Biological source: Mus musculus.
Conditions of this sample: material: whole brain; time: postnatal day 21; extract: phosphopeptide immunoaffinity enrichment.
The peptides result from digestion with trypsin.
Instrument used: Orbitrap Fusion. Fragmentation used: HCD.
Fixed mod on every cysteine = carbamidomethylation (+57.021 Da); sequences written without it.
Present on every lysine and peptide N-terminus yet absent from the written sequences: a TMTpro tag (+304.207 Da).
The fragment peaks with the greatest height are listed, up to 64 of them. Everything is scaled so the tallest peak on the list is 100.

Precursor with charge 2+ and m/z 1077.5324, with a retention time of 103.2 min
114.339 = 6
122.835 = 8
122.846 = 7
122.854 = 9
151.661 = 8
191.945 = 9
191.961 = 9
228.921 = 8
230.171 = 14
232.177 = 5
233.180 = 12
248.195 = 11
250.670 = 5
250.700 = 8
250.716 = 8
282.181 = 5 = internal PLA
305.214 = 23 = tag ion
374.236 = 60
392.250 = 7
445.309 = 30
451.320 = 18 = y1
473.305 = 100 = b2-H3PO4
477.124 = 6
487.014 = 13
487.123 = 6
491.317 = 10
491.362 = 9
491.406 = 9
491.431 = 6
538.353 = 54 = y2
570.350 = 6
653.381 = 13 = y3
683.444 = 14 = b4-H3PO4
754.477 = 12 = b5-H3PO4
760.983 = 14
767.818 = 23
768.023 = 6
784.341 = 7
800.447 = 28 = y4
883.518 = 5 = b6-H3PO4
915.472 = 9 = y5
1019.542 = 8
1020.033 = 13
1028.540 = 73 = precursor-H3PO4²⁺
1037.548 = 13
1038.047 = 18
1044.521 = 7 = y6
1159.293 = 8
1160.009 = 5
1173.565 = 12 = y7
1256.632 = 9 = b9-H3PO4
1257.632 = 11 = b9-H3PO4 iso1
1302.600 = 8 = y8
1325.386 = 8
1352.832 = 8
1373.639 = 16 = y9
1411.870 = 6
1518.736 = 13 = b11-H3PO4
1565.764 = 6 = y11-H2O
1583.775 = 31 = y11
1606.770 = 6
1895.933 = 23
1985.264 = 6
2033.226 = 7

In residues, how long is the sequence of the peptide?
The peptide has 13 residues.

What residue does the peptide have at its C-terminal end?
The residue is lysine (K).

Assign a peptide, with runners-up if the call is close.
S[+79.9663]VPLAEEEDFDSK (confidence 0.99)

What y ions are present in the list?
y1, y2, y3, y4, y5, y6, y7, y8, y9 and y11.

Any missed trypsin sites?
None present.

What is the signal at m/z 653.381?
The ion y3 accounts for m/z 653.381: the last 3 residues (DSK), charge 1+.

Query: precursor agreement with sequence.
Using the theoretical m/z of 1077.5286, one obtains an error of +3.5 ppm.